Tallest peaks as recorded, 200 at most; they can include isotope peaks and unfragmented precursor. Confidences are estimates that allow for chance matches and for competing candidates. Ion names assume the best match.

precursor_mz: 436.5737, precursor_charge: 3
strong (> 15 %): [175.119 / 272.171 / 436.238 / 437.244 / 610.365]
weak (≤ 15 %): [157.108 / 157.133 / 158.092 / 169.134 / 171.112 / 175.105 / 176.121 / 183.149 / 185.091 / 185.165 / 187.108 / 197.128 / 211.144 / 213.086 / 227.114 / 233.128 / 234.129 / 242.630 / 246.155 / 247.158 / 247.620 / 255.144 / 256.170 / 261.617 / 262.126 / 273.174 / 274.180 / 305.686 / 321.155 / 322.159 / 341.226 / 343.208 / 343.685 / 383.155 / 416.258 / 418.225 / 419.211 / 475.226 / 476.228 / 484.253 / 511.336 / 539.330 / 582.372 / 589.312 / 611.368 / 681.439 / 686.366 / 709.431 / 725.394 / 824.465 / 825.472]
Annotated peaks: y1 +R (175.119); y2 +P (272.171); y4 +PD (484.253); y4 2+ (242.630); b2 +VS (187.108); b3 +R (343.208); b5 +PV (539.330); b6 +A (610.365); b6 2+ (305.686); b7 +V (709.431); b8 +D (824.465); y1-H2O (157.108); y1-NH3 (158.092); y2-NH3 (255.144); a5 (511.336); a6 (582.372); a7 (681.439); PV-CO internal (169.134); VA internal (171.112); DP-CO internal (185.091); PV internal (197.128); DP internal (213.086); y1 isotope (176.121); y2 isotope (273.174); y2 2nd isotope (274.180); b6 isotope (611.368); b8 isotope (825.472)
Interpretation: VSRPVAVDPDPR, confident, 99%
Elemental formula: C56H94N18O18 | Cleavages seen: 8 of 11 | Species: Pseudomonas aeruginosa | Precursor neutral mass: 1306.699 Da | Stretches of unproven order: V1-S2, P4-V5, P9-D10

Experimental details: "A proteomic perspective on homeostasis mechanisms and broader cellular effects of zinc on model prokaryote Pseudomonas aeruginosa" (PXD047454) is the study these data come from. The sample originates from Pseudomonas aeruginosa PAO1. The sample: material: cells; medium: M9 minimal medium; time: 16 h (mid-log phase). Enzyme used for proteolysis: trypsin. The experiment used Q Exactive as its mass spectrometer.